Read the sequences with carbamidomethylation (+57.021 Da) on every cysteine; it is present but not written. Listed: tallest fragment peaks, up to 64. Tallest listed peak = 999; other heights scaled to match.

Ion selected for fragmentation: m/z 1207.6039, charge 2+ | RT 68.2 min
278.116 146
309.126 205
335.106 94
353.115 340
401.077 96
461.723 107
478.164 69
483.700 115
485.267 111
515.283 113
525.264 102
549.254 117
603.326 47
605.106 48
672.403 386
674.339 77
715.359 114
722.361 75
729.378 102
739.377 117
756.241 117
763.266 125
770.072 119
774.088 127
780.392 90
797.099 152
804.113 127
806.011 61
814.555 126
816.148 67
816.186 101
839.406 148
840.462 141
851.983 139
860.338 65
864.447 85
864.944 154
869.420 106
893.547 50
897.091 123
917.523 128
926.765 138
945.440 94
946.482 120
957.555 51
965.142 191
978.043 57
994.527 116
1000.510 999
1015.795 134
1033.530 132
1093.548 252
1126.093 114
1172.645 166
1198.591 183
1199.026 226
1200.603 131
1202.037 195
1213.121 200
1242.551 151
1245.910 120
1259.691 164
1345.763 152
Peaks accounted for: {"y4-H2O+": 485.267, "internal PNLEA": 525.264, "y6-NH3+": 674.339, "b6-NH3+": 722.361, "y14-H2O++": 729.378, "b6+": 739.377, "y8+": 917.523, "y19++": 1000.510, "y20++": 1093.548, "y11+": 1172.645, "p-H2O++": 1198.591, "b11+": 1242.551, "y12+": 1259.691}
Assignment: EVWPNLEADTSPSALLSTLQDK
Reliability: 0.90
Other contenders: -
PTMs: none
Elemental formula: C106H168N26O38
Share of listed intensity explained: 29%
Precursor neutral mass: 2413.193 Da

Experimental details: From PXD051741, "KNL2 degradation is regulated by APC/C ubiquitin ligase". The biological source of the sample is Arabidopsis thaliana. Sample conditions: extract: IgG bead affinity purification, in-gel tryptic digest. The protease here was trypsin. Measured on maXis.